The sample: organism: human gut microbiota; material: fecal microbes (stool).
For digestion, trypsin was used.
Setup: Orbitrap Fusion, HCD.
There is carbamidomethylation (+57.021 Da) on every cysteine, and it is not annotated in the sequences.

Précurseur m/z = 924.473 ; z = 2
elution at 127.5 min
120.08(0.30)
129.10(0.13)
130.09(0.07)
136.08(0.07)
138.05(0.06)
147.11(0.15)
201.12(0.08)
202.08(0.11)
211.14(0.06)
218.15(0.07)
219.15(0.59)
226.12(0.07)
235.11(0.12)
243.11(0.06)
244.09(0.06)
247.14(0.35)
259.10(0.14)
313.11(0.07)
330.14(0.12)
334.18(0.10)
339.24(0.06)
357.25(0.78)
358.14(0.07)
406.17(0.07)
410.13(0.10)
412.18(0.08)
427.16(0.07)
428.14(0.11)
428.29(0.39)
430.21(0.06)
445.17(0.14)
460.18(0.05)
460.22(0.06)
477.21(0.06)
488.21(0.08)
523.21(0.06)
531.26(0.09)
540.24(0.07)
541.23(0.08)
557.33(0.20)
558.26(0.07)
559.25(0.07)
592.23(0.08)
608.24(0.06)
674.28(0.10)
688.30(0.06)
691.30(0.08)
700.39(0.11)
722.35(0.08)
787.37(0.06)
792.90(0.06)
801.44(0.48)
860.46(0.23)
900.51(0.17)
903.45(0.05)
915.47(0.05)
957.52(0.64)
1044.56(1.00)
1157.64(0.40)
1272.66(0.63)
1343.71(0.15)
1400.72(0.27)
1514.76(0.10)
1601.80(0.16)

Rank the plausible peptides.
VFSNGADLSGVTE(+14.02)EAPLK
ID confidence: high

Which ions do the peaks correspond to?
mz,ion
1044.56,y10
357.25,y3
957.52,y9
1272.66,y12
219.15,a2
801.44,y7
1157.64,y11
428.29,y4
247.14,b2
120.08,immonium F
1400.72,y14
557.33,y5
1601.80,y16
147.11,y1
1343.71,y13
259.10,internal-SNG
129.10,y1-H2O
330.14,internal-SNGA
235.11,internal-FS
700.39,y6
202.08,internal-SN
334.18,b3
1514.76,y15
674.28,b7-NH3
201.12,internal-LS
691.30,b7
488.21,b5-NH3
406.17,internal-FSNG
559.25,b6-NH3
358.14,internal-NGAD
130.09,y1-NH3
244.09,internal-GAD
211.14,internal-PL
787.37,b8-NH3
430.21,b4-H2O
339.24,y3-H2O
243.11,internal-NGA
915.47,precursor-H2O^2

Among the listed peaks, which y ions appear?
y1, y3, y4, y5, y6, y7, y9, y10, y11, y12, y13, y14, y15 and y16.

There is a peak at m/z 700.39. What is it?
Ion y6 is the peak at m/z 700.39: the last 6 residues (EEAPLK), charge 1+.

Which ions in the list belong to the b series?
b2, b3 and b7.

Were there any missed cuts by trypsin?
No site was missed.